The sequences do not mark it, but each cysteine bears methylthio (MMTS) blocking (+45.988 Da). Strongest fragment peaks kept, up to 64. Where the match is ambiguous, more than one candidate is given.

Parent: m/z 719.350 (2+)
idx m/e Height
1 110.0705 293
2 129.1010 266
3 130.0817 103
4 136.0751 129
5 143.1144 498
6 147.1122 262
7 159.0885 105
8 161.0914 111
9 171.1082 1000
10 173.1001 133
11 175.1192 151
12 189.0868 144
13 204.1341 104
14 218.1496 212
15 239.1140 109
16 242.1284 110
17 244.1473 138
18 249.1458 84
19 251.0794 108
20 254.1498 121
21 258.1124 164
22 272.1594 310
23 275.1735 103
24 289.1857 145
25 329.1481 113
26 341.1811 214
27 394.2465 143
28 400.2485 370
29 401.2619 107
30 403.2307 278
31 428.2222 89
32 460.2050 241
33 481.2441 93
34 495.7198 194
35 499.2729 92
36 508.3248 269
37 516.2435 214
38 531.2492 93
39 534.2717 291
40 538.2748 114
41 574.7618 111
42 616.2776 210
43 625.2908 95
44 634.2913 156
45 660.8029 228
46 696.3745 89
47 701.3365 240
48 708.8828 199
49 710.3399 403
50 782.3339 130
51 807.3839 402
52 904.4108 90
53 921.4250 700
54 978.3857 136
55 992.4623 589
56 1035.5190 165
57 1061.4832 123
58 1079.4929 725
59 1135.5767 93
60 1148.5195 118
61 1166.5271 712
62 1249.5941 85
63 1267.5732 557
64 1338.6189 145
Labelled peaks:
- 129.1010: y1-H2O+
- 147.1122: y1+
- 161.0914: int(TS-CO)
- 189.0868: int(TS)
- 218.1496: y2+
- 254.1498: b3-H2O+
- 272.1594: b3+
- 289.1857: y3+
- 341.1811: b4-H2O+
- 403.2307: y4+
- 531.2492: y10-H2O++
- 534.2717: y5+
- 574.7618: y11-H2O++
- 625.2908: y12-H2O++
- 634.2913: y12++
- 660.8029: y13-H2O++
- 710.3399: precursor-H2O++
- 807.3839: y7+
- 904.4108: b9+
- 921.4250: y8+
- 992.4623: y9+
- 1061.4832: y10-H2O+
- 1079.4929: y10+
- 1148.5195: y11-H2O+
- 1166.5271: y11+
- 1267.5732: y12+
- 1338.6189: y13+
Putative peptide: VATSSANSWMNAAK
Reliability: 90%
Modified residues: none; Formula: C60H96N18O21S; Matched intensity: 53%; Bonds covered: 12 of 13; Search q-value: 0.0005

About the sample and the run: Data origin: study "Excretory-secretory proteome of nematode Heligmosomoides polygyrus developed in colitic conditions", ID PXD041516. Sample species: Heligmosomoides polygyrus bakeri. The proteins were cleaved with trypsin. Tandem mass spectra were obtained on LTQ Orbitrap Elite.